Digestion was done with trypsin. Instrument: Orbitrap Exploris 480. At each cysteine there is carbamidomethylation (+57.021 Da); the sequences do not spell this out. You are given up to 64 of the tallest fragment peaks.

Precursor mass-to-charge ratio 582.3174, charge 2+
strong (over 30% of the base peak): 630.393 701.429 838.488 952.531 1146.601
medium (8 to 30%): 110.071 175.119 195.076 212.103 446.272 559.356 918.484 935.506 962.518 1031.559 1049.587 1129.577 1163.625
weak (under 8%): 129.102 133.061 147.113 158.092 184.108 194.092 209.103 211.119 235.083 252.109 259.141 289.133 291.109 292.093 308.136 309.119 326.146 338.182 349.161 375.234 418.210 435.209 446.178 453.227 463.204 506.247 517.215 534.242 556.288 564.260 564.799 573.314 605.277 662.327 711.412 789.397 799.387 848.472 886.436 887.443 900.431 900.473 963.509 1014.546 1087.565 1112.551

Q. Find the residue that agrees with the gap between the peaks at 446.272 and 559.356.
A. The two peaks differ by 113.084; this matches leucine or isoleucine (L/I), residue mass 113.084.

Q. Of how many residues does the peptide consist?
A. The peptide is 11 residues long.

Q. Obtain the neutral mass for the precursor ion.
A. 1162.620 Da, from (m/z − 1.00728) × 2.

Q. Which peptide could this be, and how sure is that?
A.
1. NPNHAAIAVTR	99%

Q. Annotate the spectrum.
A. y(1) = 175.119, y(3) = 375.234, y(4) = 446.272, y(5) = 559.356, y(6) = 630.393, y(7) = 701.429, y(8) = 838.488, y(9) = 952.531, y(10) = 1049.587, b(2) = 212.103, b(3) = 326.146, b(4) = 463.204, b(5) = 534.242, b(6) = 605.277, b(8) = 789.397, y(1)-17 = 158.092, y(2)-17 = 259.141, y(9)-17 = 935.506, b(2)-18 = 194.092, b(2)-17 = 195.076, b(3)-18 = 308.136, b(3)-17 = 309.119, b(4)-17 = 446.178, b(5)-17 = 517.215, a(2) = 184.108, a(4) = 435.209, a(5) = 506.247, precursor-18^2 = 573.314, precursor = 1163.625, HA internal = 209.103, NH internal = 252.109, PNH internal = 349.161, Imm-H = 110.071